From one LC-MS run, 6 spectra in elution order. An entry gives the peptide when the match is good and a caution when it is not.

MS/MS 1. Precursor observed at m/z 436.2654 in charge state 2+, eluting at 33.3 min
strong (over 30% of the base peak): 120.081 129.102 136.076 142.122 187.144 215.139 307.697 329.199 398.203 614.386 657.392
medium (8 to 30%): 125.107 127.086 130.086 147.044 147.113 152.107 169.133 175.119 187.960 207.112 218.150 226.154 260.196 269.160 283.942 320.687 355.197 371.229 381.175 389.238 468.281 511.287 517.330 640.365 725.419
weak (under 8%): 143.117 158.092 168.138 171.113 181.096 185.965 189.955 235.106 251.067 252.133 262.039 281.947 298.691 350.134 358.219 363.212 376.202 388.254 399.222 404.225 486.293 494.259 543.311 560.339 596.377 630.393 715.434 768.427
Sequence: LTPK[+43.0058]ELK
Assignment confidence: 0.55
Alternatives: [+43.0058]-LTPKELK (confidence 0.35)
Ions assigned, taking the likeliest candidate:
m/z 129.102: y1-18
m/z 130.086: y1-17
m/z 147.113: y1
m/z 187.144: a2
m/z 215.139: b2
m/z 260.196: y2
m/z 320.687: y5-17(2+)
m/z 329.199: y5(2+)
m/z 363.212: b6(2+)
m/z 371.229: y3-18
m/z 389.238: y3
m/z 398.203: internal PK[+43.0058]E
m/z 511.287: internal PK[+43.0058]EL
m/z 543.311: y4-17
m/z 560.339: y4
m/z 640.365: y5-17
m/z 657.392: y5
m/z 725.419: b6

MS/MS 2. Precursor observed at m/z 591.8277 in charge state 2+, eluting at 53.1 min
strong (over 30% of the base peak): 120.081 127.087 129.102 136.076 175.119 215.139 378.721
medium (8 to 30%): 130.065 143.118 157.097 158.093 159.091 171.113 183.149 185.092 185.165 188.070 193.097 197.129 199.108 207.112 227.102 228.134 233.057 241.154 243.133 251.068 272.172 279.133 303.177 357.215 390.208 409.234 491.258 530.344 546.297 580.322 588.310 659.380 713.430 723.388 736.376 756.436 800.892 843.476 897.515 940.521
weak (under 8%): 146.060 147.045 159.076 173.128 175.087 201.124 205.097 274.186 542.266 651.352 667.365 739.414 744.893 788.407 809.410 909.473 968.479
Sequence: ELPSPEALK[+43.0058]R
Assignment confidence: 0.90
Ions assigned:
m/z 158.093: y1-17
m/z 175.119: y1
m/z 215.139: a2
m/z 243.133: b2
m/z 378.721: y6(2+)
m/z 530.344: y4
m/z 659.380: y5
m/z 739.414: y6-17
m/z 756.436: y6
m/z 843.476: y7
m/z 940.521: y8

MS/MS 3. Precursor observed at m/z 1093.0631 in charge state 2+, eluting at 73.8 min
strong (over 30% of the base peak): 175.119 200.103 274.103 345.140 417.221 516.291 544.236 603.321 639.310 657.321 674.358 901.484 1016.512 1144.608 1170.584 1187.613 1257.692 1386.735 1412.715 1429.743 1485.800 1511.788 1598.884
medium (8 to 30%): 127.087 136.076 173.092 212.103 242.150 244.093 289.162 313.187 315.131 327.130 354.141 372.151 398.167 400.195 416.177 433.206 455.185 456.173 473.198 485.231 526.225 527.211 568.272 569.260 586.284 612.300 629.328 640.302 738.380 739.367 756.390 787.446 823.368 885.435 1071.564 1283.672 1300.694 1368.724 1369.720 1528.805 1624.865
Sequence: ATGDAQLVELK[+43.0058]DNIASVQNR
Assignment confidence: 0.90
Ions assigned:
m/z 173.092: b2
m/z 175.119: y1
m/z 200.103: internal AQ
m/z 212.103: b3-18
m/z 242.150: internal QL
m/z 244.093: internal GDA
m/z 274.103: internal TGD
m/z 289.162: y2
m/z 313.187: internal AQL
m/z 315.131: internal DAQ
m/z 327.130: b4-18
m/z 345.140: b4
m/z 372.151: internal GDAQ
m/z 398.167: b5-18
m/z 400.195: y3-17
m/z 416.177: b5
m/z 417.221: y3
m/z 516.291: y4
m/z 526.225: b6-18
m/z 527.211: b6-17
m/z 544.236: b6
m/z 603.321: y5
m/z 629.328: a7
m/z 639.310: b7-18
m/z 657.321: b7
m/z 674.358: y6
m/z 738.380: b8-18
m/z 739.367: b8-17
m/z 756.390: b8
m/z 787.446: y7
m/z 885.435: b9
m/z 901.484: y8
m/z 1016.512: y9
m/z 1170.584: y10-17
m/z 1187.613: y10
m/z 1283.672: y11-17
m/z 1300.694: y11
m/z 1412.715: y12-17
m/z 1429.743: y12
m/z 1528.805: y13
m/z 1624.865: y14-17

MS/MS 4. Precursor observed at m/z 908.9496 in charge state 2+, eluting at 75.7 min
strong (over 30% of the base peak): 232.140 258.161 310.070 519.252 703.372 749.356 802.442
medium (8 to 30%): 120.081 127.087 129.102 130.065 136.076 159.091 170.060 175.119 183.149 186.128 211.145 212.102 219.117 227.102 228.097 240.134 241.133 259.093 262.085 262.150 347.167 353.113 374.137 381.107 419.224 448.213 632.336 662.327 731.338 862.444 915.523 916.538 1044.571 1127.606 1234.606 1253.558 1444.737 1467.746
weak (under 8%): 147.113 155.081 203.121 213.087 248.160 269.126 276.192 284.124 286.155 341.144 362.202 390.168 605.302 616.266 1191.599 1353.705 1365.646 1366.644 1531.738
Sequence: WVGGPEM[+15.9949]ELVAIATN[+0.9840]GR
Assignment confidence: 0.99
Ions assigned:
m/z 127.087: internal GP-28
m/z 155.081: internal GP
m/z 159.091: Imm-W
m/z 175.119: y1
m/z 212.102: internal GGP
m/z 227.102: internal PE
m/z 232.140: y2
m/z 258.161: a2
m/z 284.124: internal GPE
m/z 286.155: b2
m/z 341.144: internal GGPE
m/z 347.167: y3
m/z 374.137: internal PEM[+15.9949]
m/z 390.168: internal M[+15.9949]EL
m/z 448.213: y4
m/z 519.252: y5
m/z 616.266: internal PEM[+15.9949]EL
m/z 632.336: y6
m/z 703.372: y7
m/z 802.442: y8
m/z 915.523: y9
m/z 1044.571: y10
m/z 1127.606: y11-64
m/z 1191.599: y11
m/z 1353.705: y13-64
m/z 1467.746: y15-64
m/z 1531.738: y15

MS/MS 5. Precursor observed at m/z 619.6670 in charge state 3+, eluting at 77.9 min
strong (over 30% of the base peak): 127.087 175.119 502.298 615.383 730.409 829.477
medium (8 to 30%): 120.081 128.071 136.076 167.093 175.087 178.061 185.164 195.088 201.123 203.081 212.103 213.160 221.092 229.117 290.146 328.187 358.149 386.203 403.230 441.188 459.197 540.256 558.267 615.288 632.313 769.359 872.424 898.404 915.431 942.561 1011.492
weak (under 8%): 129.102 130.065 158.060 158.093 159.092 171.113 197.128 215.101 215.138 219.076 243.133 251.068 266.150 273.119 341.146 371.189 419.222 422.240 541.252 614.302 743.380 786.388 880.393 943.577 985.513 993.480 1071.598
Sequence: GHYTVGK[+43.0058]ELVDIVLDR
Assignment confidence: 0.90
Ions assigned:
m/z 136.076: Imm-Y
m/z 158.093: y1-17
m/z 167.093: a2
m/z 175.119: y1
m/z 185.164: internal LV-28
m/z 195.088: b2
m/z 201.123: internal TV
m/z 213.160: internal LV
m/z 215.101: internal VD
m/z 215.138: internal EL-28
m/z 229.117: internal DI
m/z 243.133: internal EL
m/z 273.119: y2-17
m/z 290.146: y2
m/z 328.187: internal LVD
m/z 358.149: b3
m/z 386.203: y3-17
m/z 403.230: y3
m/z 441.188: b4-18
m/z 459.197: b4
m/z 502.298: y4
m/z 540.256: b5-18
m/z 558.267: b5
m/z 615.288: b6
m/z 615.383: y5
m/z 730.409: y6
m/z 769.359: b7-17
m/z 786.388: b7
m/z 829.477: y7
m/z 898.404: b8-17
m/z 915.431: b8
m/z 942.561: y8
m/z 1011.492: b9-17
m/z 1071.598: y9

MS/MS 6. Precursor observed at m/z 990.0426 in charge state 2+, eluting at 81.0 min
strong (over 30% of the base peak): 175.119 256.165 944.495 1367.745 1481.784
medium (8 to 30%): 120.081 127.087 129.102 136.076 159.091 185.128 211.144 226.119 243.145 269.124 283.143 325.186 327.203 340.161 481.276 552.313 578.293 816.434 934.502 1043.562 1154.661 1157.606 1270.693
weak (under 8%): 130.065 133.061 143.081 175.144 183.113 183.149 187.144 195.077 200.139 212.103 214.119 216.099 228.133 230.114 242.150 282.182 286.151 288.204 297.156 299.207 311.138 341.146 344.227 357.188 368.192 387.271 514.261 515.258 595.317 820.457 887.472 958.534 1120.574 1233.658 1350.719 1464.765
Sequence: none found

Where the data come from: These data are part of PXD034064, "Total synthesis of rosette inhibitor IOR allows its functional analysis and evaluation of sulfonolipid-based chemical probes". Photoaffinity probe (7.5 µM) labelling with UV crosslinking, then click chemistry to biotin-TAMRA. Streptavidin enrichment with on-bead trypsin/Lys-C digestion, or in-gel digestion. Nano-LC on a 50 cm C18 column, DDA on Q Exactive Plus/HF. The proteins were cleaved with trypsin.